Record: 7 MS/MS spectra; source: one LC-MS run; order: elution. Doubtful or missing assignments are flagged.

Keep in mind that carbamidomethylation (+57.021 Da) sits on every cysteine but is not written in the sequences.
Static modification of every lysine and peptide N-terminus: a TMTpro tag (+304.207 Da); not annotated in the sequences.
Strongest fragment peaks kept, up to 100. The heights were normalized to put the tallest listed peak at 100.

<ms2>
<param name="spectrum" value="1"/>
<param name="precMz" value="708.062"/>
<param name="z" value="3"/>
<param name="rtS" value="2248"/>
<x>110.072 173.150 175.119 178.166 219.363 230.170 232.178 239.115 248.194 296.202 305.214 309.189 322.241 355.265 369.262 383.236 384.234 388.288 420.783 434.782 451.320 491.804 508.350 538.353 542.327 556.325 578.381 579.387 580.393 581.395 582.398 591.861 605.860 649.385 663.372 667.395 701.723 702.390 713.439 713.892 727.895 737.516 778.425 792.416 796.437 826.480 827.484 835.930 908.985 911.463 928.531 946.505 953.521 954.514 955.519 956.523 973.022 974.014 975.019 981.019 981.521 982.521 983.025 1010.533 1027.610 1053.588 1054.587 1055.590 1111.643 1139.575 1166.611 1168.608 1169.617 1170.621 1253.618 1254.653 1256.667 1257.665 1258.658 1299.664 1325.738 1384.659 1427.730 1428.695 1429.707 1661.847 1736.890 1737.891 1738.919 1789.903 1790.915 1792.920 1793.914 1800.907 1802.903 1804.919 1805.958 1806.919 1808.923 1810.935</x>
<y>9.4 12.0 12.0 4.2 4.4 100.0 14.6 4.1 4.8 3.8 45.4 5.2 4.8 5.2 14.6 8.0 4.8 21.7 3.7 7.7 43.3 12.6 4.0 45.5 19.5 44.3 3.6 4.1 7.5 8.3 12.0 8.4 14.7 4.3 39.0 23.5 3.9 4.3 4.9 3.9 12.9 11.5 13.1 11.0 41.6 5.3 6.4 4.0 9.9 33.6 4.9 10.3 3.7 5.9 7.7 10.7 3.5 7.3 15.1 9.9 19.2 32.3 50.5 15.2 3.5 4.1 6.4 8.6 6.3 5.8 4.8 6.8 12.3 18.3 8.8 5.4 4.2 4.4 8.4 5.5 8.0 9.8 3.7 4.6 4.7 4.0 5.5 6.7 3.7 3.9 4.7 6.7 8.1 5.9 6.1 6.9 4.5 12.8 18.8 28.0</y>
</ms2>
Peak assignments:
305.214 whole tag
369.262 b1 2+
434.782 b2 2+
451.320 y1
491.804 b3 2+
538.353 y2
556.325 b4 2+
605.860 b5 2+
649.385 y3-H2O
663.372 b6 2+
667.395 y3
701.723 p-H2O 3+
727.895 b7 2+
737.516 b1
778.425 y4-H2O
792.416 b8 2+
796.437 y4
835.930 b9 2+
911.463 y5
1010.533 y6
1111.643 b4
1139.575 y7
1253.618 y8
1325.738 b6
1384.659 y9
Likeliest peptide: KMNEVDEESK selected as M+1
Est. probability: 0.99
Other contenders: -
Mods: only the fixed ones; Bond coverage: 9 of 9; Neutral mass: 2121.164 Da (M+1 peak)

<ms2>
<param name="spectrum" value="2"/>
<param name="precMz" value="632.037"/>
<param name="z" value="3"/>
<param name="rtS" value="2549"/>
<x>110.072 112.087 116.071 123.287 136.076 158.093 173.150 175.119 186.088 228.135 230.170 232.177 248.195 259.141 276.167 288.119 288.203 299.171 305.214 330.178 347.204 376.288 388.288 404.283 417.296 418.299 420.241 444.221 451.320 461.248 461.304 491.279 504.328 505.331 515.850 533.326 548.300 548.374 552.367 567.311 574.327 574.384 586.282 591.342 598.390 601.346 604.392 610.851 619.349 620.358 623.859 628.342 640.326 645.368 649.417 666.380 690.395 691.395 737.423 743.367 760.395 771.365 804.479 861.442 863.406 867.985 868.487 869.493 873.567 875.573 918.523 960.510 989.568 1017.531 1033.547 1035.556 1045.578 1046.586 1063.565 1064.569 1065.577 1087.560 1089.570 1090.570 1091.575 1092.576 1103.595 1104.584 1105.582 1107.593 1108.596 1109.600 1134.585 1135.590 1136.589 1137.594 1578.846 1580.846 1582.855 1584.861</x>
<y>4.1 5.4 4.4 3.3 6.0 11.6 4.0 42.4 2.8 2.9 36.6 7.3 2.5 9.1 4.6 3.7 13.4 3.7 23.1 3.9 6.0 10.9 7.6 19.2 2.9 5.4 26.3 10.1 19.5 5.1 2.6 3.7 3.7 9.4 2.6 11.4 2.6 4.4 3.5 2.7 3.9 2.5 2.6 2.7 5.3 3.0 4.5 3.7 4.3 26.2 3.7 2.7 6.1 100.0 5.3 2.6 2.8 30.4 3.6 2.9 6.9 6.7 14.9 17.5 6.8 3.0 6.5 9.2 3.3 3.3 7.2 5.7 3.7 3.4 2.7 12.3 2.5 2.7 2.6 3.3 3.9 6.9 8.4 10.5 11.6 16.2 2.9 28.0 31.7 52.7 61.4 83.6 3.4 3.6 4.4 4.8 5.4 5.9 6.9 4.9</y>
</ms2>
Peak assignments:
305.214 whole tag
420.241 b1
451.320 y1
491.279 b2
515.850 y3 2+
548.300 b3
598.390 y2
863.406 b6
Likeliest peptide: DAGAEDKFK selected as M+1
Est. probability: 0.90
Other contenders: -
Mods: only the fixed ones; Bond coverage: 6 of 8; Neutral mass: 1893.089 Da (M+1 peak)

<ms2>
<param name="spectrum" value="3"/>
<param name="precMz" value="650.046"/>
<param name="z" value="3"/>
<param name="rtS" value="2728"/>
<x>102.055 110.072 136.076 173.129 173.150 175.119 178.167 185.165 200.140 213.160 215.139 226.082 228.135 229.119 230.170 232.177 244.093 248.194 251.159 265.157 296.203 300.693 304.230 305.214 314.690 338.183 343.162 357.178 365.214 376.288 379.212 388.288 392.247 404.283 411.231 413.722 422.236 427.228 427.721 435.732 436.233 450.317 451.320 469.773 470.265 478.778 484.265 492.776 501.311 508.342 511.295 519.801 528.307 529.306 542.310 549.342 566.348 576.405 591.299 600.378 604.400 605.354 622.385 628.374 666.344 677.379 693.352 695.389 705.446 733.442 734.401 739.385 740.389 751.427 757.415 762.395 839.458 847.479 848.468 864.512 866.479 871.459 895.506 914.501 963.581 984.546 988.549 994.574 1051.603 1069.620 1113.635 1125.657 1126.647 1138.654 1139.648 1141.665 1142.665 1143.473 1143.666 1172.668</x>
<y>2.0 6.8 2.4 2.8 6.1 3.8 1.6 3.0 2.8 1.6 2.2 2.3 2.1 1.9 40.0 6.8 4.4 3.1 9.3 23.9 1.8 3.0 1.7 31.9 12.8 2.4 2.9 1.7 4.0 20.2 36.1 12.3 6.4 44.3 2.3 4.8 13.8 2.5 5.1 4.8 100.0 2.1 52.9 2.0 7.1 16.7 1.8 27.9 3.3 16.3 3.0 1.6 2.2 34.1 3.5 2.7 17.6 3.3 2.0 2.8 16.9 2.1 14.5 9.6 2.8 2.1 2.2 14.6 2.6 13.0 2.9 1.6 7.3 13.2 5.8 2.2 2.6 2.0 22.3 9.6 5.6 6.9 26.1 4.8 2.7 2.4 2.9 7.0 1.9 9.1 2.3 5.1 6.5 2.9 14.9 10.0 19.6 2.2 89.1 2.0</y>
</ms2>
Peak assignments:
102.055 imm. E
110.072 imm. H
185.165 internal IV-CO
200.140 internal NI-CO
213.160 internal IV
226.082 internal EN-H2O
228.135 internal NI
229.119 internal VE
244.093 internal EN
265.157 b2 2+
305.214 whole tag
314.690 b3 2+
343.162 internal VEN
357.178 internal ENI
379.212 b4 2+
392.247 b1
427.228 b5-H2O 2+
427.721 b5-NH3 2+
436.233 b5 2+
451.320 y1
484.265 b6-NH3 2+
492.776 b6 2+
501.311 a2
508.342 y2
511.295 b2-H2O
529.306 b2
542.310 b7 2+
600.378 a3
605.354 y3-NH3
622.385 y3
628.374 b3
734.401 y4-NH3
740.389 b11-NH3 2+
751.427 y4
757.415 b4
847.479 y5-NH3
864.512 y5
871.459 b5
963.581 y6
984.546 b6
Likeliest peptide: SHVENIVIENGK selected as M+1
Est. probability: 0.99
Other contenders: -
Mods: only the fixed ones; Bond coverage: 11 of 11; Neutral mass: 1947.116 Da (M+1 peak)

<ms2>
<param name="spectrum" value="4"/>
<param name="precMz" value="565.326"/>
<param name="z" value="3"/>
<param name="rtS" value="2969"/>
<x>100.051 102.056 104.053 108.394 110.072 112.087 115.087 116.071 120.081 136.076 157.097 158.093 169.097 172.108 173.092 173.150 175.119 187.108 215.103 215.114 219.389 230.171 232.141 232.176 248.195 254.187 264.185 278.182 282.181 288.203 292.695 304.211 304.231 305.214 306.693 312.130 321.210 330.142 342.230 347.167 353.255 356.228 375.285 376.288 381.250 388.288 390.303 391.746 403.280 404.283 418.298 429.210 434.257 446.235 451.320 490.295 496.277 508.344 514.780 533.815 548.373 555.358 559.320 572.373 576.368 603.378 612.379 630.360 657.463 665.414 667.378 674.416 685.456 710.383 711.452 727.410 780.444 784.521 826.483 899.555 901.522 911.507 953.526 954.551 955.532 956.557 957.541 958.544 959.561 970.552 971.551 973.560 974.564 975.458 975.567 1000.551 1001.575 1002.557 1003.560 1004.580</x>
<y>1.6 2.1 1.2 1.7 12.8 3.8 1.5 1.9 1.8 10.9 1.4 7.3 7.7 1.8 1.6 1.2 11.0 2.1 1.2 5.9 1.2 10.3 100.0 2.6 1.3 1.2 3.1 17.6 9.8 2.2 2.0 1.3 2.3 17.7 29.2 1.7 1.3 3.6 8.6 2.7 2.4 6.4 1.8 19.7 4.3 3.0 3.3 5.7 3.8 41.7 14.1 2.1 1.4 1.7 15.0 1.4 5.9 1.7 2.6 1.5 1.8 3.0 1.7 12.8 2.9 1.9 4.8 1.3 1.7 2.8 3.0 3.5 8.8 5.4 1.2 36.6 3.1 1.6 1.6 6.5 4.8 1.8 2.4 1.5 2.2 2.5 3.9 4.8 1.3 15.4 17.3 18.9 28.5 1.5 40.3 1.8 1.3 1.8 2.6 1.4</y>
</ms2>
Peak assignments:
104.053 imm. M
110.072 imm. H
278.182 b2 2+
305.214 whole tag
306.693 b3 2+
356.228 b4 2+
390.303 a1
391.746 b5 2+
418.298 b1
451.320 y1
514.780 b7 2+
555.358 b2
559.320 p-NH3 3+
612.379 b3
665.414 y3
711.452 b4
780.444 y4
Likeliest peptide: LHGVAMDVDK selected as M+1
Est. probability: 0.99
Other contenders: -
Mods: only the fixed ones; Bond coverage: 8 of 9; Neutral mass: 1692.956 Da (M+1 peak)

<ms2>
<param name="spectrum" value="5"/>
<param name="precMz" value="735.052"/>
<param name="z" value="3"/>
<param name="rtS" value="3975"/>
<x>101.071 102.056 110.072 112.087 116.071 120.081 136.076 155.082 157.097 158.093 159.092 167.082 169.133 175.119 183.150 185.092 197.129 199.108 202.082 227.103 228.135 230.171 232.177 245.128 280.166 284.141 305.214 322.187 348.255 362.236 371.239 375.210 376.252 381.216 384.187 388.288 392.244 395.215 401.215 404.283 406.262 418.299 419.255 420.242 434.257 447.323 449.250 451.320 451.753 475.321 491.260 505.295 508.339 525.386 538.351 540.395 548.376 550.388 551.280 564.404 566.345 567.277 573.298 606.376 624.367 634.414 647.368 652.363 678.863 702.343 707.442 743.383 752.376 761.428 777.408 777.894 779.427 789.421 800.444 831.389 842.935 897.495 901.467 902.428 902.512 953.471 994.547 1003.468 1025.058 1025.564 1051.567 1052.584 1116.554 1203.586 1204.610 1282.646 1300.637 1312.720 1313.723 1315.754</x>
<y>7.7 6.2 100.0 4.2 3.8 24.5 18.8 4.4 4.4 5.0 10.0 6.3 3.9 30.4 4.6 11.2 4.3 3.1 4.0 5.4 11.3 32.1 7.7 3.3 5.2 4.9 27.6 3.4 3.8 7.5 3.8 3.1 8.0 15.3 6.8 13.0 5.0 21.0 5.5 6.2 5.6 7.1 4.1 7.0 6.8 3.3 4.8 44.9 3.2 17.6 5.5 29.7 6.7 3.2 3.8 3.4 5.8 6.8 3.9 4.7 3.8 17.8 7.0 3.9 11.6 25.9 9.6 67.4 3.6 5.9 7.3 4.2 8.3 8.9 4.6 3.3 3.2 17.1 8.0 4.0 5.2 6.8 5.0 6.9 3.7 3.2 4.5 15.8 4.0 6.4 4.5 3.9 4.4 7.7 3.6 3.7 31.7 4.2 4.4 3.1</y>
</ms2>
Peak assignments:
102.056 imm. E
110.072 imm. H
112.087 imm. R-NH3
120.081 imm. F
157.097 internal PS-CO
158.093 y1-NH3
167.082 internal PS-H2O
175.119 y1
185.092 internal PS
199.108 internal TP
227.103 internal PE
305.214 whole tag
348.255 a1
376.252 b1
384.187 y3-NH3
395.215 b4 2+
401.215 y3
451.753 b5 2+
505.295 b2
573.298 y5
624.367 a3
652.363 b3
702.343 y6
761.428 a4
789.421 b4
831.389 y7
901.467 b14 2+
902.428 y8
902.512 b5
1003.468 y9
1116.554 y10
1203.586 y11
1300.637 y12
Likeliest peptide: AEFHLPSITAEEATPER selected as M+1
Est. probability: 0.99
Other contenders: -
Mods: only the fixed ones; Bond coverage: 14 of 16; Neutral mass: 2202.134 Da (M+1 peak)

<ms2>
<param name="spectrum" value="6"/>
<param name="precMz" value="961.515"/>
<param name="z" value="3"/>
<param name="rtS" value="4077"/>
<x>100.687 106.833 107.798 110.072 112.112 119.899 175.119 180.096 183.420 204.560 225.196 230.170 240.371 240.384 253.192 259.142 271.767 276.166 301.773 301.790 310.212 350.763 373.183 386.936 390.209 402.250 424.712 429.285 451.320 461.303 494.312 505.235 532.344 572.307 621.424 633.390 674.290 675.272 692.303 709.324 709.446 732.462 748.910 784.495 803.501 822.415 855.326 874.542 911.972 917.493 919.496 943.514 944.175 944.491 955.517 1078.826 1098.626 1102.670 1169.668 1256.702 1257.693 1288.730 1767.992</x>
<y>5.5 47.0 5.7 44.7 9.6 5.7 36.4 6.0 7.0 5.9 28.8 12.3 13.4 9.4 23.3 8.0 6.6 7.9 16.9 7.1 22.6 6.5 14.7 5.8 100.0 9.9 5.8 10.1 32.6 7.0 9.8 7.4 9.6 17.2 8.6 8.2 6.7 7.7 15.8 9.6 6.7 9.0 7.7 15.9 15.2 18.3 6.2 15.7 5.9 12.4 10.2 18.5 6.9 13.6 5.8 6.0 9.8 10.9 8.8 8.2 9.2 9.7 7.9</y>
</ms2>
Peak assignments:
110.072 imm. H
451.320 y1
461.303 b2
532.344 b3
621.424 y3
633.390 b4
732.462 b5
748.910 b13 2+
784.495 y4
803.501 b6
874.542 b7
1098.626 y7
1102.670 b9
1169.668 y8
1256.702 y9
1288.730 b11
Likeliest peptide: GVATVAAIDADAHQSAAQDYGIK selected as M+2
Est. probability: 0.80
Other contenders: GVATVAAIDADAHQ(deam)SAAQDYGIK selected as M+1 (0.15)
Neutral mass: 2881.523 Da (M+2 peak)

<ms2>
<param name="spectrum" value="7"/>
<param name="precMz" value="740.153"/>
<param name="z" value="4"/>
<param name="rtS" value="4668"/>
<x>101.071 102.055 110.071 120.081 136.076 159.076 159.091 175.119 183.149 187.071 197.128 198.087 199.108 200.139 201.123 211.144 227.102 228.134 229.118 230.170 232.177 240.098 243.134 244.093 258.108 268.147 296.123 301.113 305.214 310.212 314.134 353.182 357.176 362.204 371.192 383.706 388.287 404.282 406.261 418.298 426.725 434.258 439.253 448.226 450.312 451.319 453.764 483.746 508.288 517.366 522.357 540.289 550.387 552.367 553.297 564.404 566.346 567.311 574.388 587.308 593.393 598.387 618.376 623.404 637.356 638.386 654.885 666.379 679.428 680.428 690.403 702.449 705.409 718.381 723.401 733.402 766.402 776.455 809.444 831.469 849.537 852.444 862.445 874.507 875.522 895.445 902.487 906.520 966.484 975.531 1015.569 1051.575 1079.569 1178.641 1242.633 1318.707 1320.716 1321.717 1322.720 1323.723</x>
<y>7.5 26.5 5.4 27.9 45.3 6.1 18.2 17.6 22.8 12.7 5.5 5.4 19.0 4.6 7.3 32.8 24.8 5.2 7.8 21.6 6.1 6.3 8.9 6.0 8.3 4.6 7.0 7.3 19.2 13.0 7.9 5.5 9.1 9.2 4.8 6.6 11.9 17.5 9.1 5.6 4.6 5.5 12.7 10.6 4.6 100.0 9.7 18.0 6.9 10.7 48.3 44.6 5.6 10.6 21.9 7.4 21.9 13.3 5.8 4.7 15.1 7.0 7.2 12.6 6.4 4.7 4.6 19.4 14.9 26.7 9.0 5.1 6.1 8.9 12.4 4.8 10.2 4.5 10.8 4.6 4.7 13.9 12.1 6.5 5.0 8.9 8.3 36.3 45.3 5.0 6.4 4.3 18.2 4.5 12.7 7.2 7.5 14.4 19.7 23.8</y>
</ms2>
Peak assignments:
101.071 imm. Q
102.055 imm. E
136.076 imm. Y
296.123 internal PES-H2O
301.113 internal GEN
305.214 whole tag
310.212 internal PLV
314.134 internal PES
353.182 internal EQL-H2O
357.176 internal ENL
371.192 internal EQL
406.261 b1
439.253 internal PLVE
451.319 y1
453.764 y6 2+
522.357 y2
553.297 b2
567.311 internal PLVEQ
593.393 y3
638.386 a3
666.379 b3
680.428 y4
723.401 b4
852.444 b5
902.487 b6-CH4SO
906.520 y6
966.484 b6
1015.569 b7-CH4SO
1051.575 a7
1079.569 b7
1178.641 b8-CH4SO
1242.633 b8
Likeliest peptide: TM(ox)LGENLYPLVEQLEPESAAK selected as M+1
Est. probability: 0.98
Other contenders: -
Mods: oxidation on M2; Bond coverage: 13 of 20; Neutral mass: 2956.583 Da (M+1 peak)

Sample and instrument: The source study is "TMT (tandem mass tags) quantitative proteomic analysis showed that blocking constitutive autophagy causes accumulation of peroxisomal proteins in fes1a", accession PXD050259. The sample is from Arabidopsis thaliana. Experimental condition: material: seedlings; medium: MS solid medium. The proteins had been digested by trypsin. Fragmentation: HCD; instrument: Q Exactive HF.